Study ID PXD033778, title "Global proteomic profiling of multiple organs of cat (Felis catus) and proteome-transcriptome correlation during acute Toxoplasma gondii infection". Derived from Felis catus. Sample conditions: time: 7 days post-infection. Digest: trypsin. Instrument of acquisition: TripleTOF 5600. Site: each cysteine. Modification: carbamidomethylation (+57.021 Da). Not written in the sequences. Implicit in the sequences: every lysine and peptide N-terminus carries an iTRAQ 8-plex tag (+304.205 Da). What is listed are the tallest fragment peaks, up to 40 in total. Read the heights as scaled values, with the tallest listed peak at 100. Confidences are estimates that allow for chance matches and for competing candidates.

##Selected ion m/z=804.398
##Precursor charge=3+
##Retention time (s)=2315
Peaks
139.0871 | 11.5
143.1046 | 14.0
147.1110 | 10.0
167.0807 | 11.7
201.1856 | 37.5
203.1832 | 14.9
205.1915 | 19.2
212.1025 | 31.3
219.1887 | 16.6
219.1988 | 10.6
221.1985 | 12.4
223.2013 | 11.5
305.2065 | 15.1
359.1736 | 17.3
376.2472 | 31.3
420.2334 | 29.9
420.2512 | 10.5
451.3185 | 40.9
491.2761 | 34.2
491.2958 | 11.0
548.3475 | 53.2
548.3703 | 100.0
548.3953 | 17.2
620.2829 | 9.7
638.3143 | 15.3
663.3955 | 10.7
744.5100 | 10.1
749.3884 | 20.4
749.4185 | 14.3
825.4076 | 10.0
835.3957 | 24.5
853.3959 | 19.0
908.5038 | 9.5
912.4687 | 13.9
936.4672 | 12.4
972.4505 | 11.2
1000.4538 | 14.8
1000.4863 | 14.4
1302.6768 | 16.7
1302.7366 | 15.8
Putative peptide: ADM[Oxidation]NTFPNFNFEDPK - secure
Chemical formula: C94[13C]14H159N25[15N]2O33S
Monoisotopic mass: 2410.1725 Da
Cleavages seen: 8 of 14
Taxon: Felis catus
Peak identities:
| m/z | ion |
|---|---|
| 451.3185 | y1+ |
| 548.3703 | y2+ |
| 663.3955 | y3+ |
| 376.2472 | b1+ |
| 491.2761 | b2+ |
| 638.3143 | b3+ |
| 853.3959 | b5+ |
| 1000.4863 | b6+ |
| 835.3957 | b5-H2O+ |
| 936.4672 | b6-CH4SO+ |
| 825.4076 | a5+ |
| 359.1736 | internal FPN |
| 620.2829 | internal PNFNF |